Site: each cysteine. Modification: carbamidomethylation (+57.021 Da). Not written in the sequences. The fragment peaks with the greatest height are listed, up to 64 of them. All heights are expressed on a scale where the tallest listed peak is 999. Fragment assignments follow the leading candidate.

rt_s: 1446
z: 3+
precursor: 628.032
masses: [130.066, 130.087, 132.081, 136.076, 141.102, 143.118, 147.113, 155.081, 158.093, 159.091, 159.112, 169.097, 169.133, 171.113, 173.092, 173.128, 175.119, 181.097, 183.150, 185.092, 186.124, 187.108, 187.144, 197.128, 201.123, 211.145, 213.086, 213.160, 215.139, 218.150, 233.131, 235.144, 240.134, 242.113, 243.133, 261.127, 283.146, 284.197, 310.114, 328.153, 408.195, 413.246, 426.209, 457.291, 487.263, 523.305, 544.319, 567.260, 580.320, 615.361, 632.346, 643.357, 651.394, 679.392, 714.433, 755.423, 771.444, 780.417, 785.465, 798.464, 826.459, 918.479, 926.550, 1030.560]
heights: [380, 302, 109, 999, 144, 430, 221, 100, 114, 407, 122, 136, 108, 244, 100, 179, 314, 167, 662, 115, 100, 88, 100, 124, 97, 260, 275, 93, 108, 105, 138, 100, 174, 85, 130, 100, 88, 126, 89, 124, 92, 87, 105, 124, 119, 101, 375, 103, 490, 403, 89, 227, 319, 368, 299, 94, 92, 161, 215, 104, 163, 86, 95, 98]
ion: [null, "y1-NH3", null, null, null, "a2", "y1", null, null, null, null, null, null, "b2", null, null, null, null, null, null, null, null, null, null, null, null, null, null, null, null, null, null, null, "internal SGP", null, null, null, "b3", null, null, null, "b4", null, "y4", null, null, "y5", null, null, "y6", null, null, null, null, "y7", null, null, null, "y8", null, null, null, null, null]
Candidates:
- GLLEKVGVEATAVASGPRK, confident
Chemical formula: C82H144N24O26 | Theoretical neutral mass: 1881.0684 Da | Taxon: Nitrospira moscoviensis | Measured neutral mass: 1881.074 Da

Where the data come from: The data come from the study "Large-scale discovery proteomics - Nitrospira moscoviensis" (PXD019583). Organism(s): Nitrospira moscoviensis. Conditions of this sample: strain: M-1; genome: NZ_CP011801.1; material: cells; medium: NOB mineral salts medium with nitrite; setting: membrane bioreactor, steady state; extract: membrane protein fraction (DDM solubilised). The peptides result from digestion with trypsin. Source instrument: Q Exactive.